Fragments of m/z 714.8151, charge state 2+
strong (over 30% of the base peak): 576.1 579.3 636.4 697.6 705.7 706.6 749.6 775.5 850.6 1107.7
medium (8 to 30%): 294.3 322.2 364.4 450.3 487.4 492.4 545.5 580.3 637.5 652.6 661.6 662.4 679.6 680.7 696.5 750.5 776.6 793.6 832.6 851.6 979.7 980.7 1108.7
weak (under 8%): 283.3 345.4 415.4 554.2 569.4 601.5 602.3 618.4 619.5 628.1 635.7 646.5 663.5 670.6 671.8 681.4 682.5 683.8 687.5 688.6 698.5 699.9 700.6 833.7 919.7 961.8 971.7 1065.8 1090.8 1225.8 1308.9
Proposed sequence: C(pam)FQETIGSQC(cam)GK
Estimated probability: 0.90
Calculated mass: 1427.6173 Da; Mass error: -1.2 ppm; Share of listed intensity explained: 65%; Cleavages seen: 9 of 11; Source protein: Latent-transforming growth factor beta-binding protein 1 (LTBP1, Q14766); Protein positions: 559-570; Organism: Homo sapiens; Stretches of unproven order: G7-S8, G11-K12
Identified fragments:
y6 636.4
precursor-H2O^2+ 705.7
b4 or y5 579.3
y8 850.6
y7 749.6
y10 1107.7
b6-H2O 775.5
y9 979.7
y6 M+1 637.5
y10 M+1 1108.7
y8 M+1 851.6
b3 450.3
y7 M+1 750.5
b6 793.6
b5-H2O 662.4
y9 M+1 980.7
b6-H2O M+1 776.6
y4 492.4
a2 294.3
b7-H2O or y8-H2O 832.6
b2 322.2
y10-H2O^2+ 545.5
y3 364.4
a5 652.6
b9 1065.8
b8-H2O 919.7
y6-H2O 618.4
y11^2+ 628.1
b10 1225.8

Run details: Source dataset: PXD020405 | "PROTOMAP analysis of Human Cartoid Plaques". Source species: Homo sapiens. Sample details: material: carotid atherosclerotic plaque tissue; clinical group: carotid atherosclerosis; method: SDS-PAGE in-gel tryptic digest, label-free LC-MS/MS; fraction: gel band 2. The sample was digested using trypsin. Fragmentation used: CID. Fragments were measured at unit resolution, so match them within 0.5 m/z.